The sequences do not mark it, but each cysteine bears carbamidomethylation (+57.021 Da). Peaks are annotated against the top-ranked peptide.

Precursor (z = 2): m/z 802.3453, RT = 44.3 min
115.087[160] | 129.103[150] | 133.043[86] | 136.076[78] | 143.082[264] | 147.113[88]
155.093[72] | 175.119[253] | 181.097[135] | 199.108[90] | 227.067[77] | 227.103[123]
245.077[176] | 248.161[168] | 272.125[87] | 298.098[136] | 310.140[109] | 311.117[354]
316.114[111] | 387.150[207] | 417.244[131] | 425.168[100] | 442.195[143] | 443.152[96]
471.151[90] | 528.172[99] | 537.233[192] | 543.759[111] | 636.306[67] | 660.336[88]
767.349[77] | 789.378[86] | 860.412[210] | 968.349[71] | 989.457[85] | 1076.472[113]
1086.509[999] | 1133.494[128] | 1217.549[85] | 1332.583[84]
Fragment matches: 175.119 is y1, 417.244 is y3, 660.336 is y5, 789.378 is y6, 860.412 is y7, 989.457 is y8, 1086.509 is y9, 543.759 is y9^2, 1217.549 is y10, 1332.583 is y11, 143.082 is b2, 272.125 is b3, 387.150 is b4, 115.087 is a2, 199.108 is PE-28 internal, 227.067 is ED-18 internal, 227.103 is PE internal, 245.077 is ED internal, 316.114 is AED internal
Possible peptides:
1) AAEDMPEAEQDLER (prob. 99%)
Chemical formula: C64H102N18O28S
Calculated mass: 1602.6832 Da
Cleavages seen: 10 of 13
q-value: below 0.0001
Organism: Felis catus
Residues whose order the peaks leave open: Q10-D11, L12-E13

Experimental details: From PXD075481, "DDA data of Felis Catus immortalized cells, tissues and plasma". Source species: Felis catus. Experimental condition: material: brain tissue; health: healthy. Protease used: trypsin. Acquisition: HCD on Q Exactive HF.